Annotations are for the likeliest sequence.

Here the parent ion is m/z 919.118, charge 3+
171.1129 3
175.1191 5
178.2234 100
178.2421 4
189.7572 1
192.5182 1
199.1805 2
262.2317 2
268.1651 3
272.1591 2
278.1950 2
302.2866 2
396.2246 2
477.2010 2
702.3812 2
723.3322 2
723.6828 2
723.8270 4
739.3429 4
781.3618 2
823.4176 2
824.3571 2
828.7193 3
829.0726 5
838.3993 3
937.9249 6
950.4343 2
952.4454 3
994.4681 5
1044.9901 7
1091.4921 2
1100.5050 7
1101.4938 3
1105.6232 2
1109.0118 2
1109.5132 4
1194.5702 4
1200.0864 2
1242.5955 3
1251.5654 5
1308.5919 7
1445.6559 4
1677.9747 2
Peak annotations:
175.1191,y1 +R
739.3429,y7
838.3993,y8 +V
952.4454,y9 +N
1194.5702,y11 +NQ
1251.5654,y12 +G
1308.5919,y13 +G
1445.6559,y14 +H
723.3322,y14^2
824.3571,y16^2 +SD
937.9249,y19^2 +GGL
994.4681,y20^2 +L
1044.9901,y21^2 +T
1109.0118,y22^2 +Q
1242.5955,y25^2 +PGI
171.1129,b2 +GL
272.1591,b3 +T
477.2010,y4-NH3
1100.5050,y22-NH3^2
268.1651,internal PGI
396.2246,internal PGIQ
1109.5132,y22^2 13C
Best match: GLTPGIQTLGGLSDHGGNQNVSSAFGDR - secure
Molecular formula: C115H183N37O42
Matched intensity: 36%
Backbone bonds with an ion: 15 of 27
Neutral mass: 2754.332 Da
Order taken from the database: G1-L2, P4-I6, G10-L12, S13-D14, N18-Q19, S22-D27

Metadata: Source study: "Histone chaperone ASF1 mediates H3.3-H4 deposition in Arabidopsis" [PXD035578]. Organism(s): Arabidopsis thaliana. Sample details: strain: Col-0; method: IP-MS, 140 min gradient, Orbitrap. The protease used was trypsin. Fragmentation: HCD.